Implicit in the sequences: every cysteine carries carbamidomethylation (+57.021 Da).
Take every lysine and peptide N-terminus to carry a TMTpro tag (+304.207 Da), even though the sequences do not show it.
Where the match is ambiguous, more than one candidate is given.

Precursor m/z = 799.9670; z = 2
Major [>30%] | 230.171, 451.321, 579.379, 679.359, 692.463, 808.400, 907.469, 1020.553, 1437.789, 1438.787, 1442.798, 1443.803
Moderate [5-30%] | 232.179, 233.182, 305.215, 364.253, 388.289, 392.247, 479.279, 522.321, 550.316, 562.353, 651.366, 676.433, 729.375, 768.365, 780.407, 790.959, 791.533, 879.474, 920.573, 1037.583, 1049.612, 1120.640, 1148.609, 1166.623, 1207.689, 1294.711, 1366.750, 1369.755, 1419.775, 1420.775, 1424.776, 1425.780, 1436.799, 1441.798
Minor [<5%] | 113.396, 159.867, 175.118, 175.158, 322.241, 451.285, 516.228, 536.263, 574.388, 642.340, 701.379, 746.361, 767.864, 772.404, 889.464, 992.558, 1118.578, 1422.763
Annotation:
808.400: b5
907.469: b6
451.321: y1
1020.553: b7
692.463: y3
579.379: y2
679.359: b4
305.215: intact tag
1148.609: b8
392.247: b1
791.533: y4
550.316: b3
479.279: b2
879.474: a6
920.573: y5
562.353: y2-NH3
780.407: a5
1207.689: y8
790.959: p-H2O^2
651.366: a4
364.253: a1
522.321: a3
1049.612: y6
451.285: a2
889.464: b6-H2O
992.558: a7
Sequences that fit:
* SSAEEVLQK 99%
Modifications: only the fixed ones; Monoisotopic mass: 1597.9172 Da; Matched intensity: 60%; Bonds covered: 8 of 8; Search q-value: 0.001; Taxon: Homo sapiens; Measured neutral mass: 1597.919 Da; Cleavage: one end was not made by the enzyme; Residues whose order the peaks leave open: none

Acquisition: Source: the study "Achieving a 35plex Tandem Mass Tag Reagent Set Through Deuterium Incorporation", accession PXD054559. The sample material stems from Homo sapiens. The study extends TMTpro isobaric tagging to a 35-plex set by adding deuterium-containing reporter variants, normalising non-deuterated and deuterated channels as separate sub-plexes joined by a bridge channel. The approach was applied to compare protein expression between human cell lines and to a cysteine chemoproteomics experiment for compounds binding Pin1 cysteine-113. The sample: material: cells. The protein sample was treated with trypsin for digestion. Fragmented using HCD.